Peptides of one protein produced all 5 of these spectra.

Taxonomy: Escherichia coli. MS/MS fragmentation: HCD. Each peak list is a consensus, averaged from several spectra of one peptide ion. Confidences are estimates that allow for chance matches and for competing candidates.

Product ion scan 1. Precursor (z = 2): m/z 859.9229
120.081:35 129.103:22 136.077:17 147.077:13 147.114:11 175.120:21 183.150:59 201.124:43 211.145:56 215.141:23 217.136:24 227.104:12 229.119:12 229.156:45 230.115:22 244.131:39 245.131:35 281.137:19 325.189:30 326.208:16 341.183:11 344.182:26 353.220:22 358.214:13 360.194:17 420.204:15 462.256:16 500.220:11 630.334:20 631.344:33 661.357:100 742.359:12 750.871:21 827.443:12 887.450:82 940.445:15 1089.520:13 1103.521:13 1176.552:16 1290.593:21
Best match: FAPLNSW[Oxidation]PDNVSLDK
Conf.: 0.99
Fragment assignments:
120.081 → imm(F)
129.103 → y1-H2O
147.114 → y1
244.131 → y2-H2O
325.189 → internal-PLN
462.256 → y4
630.334 → b6
742.359 → y13-NH3^2+
750.871 → y13^2+
887.450 → y8
1089.520 → y9
1176.552 → y10
1290.593 → y11

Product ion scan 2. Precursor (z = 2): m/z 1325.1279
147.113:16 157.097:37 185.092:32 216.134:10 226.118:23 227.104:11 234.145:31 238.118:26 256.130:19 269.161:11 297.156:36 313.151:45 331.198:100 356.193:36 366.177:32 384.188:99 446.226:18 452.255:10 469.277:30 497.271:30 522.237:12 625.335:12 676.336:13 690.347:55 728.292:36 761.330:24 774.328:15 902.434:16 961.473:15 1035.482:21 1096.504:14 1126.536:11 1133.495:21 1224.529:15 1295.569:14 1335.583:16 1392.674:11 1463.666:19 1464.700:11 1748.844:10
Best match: SPAGAIQFEAVDAPEIIPDPFDPSK with a potassium ion in place of a proton (+37.956 Da); the site is not settled
Conf.: 0.99
Fragment assignments:
147.113 → y1
157.097 → a2
185.092 → b2
216.134 → y2-H2O
226.118 → internal-PAG
227.104 → internal-PE
234.145 → y2
238.118 → b3-H2O
256.130 → b3
297.156 → internal-PAGA
313.151 → b4
331.198 → y3
356.193 → a5
366.177 → b5-H2O
384.188 → b5
446.226 → y4
469.277 → a6
497.271 → b6
625.335 → b7
690.347 → y6
902.434 → y8
1224.529 → b12
1295.569 → b13

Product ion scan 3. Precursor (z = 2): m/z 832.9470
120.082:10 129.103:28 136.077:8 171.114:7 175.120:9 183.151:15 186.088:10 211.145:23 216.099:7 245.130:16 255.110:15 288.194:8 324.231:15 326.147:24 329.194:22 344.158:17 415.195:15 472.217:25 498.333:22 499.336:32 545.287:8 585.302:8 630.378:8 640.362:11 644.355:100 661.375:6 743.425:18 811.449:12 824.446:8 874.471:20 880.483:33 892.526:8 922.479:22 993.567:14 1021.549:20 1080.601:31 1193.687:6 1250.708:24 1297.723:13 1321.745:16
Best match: [Carbamyl]-AASAAGLSIHVPFAPGR
Conf.: 0.99
Fragment assignments:
120.082 → imm(F)
171.114 → internal-GL
175.120 → y1
186.088 → b2
245.130 → internal-PF
255.110 → b3-H2O
326.147 → b4-H2O
329.194 → y3
344.158 → b4
415.195 → b5
472.217 → b6
585.302 → b7
644.355 → y6
661.375 → y13^2+
743.425 → y7
824.446 → p-NH3^2+
880.483 → y8
922.479 → b10
993.567 → y9
1021.549 → b11
1080.601 → y10
1193.687 → y11
1250.708 → y12
1321.745 → y13

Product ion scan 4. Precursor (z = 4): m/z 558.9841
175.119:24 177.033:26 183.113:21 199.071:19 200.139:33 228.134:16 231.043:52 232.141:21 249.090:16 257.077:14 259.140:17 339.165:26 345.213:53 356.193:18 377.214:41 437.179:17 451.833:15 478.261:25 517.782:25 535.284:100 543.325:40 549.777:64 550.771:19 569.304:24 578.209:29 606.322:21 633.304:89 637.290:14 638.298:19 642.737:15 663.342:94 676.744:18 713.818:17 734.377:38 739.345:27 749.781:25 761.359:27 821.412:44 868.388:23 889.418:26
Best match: C[Glutathione]PFHQGGHDQSAGAGTTTR
Conf.: 0.99
Fragment assignments:
175.119 → y1
259.140 → y2-NH3
377.214 → y3
478.261 → y4
535.284 → y5
606.322 → y6
642.737 → b9^2+
663.342 → y7
713.818 → y15-NH3^2+
734.377 → y8
821.412 → y9

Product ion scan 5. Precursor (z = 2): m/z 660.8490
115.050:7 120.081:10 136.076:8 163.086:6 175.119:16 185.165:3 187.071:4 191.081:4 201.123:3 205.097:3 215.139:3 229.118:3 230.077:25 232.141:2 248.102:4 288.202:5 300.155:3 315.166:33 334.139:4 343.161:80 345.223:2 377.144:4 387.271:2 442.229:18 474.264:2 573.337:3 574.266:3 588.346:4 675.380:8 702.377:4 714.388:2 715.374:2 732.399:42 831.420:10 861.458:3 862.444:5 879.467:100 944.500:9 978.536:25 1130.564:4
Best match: [Carbamyl]-ADLVFGSNSVLR
Conf.: 0.99
Fragment assignments:
115.050 → b1
120.081 → imm(F)
175.119 → y1
201.123 → internal-DL-CO
205.097 → internal-FG
229.118 → internal-DL
230.077 → b2
288.202 → y2
315.166 → a3
343.161 → b3
387.271 → y3
442.229 → b4
588.346 → y5
675.380 → y6
714.388 → y7-H2O
715.374 → y7-NH3
732.399 → y7
861.458 → y8-H2O
862.444 → y8-NH3
879.467 → y8
978.536 → y9

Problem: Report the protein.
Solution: Catalase-peroxidase (katG, P13029).

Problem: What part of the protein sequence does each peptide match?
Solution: CPFHQGGHDQSAGAGTTTR (16-34), FAPLNSWPDNVSLDK (127-141), SPAGAIQFEAVDAPEIIPDPFDPSK (343-367), AASAAGLSIHVPFAPGR (540-556), ADLVFGSNSVLR (680-691).

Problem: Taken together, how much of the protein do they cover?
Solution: The peptides cover 88 of the 726 residues, i.e. 12%.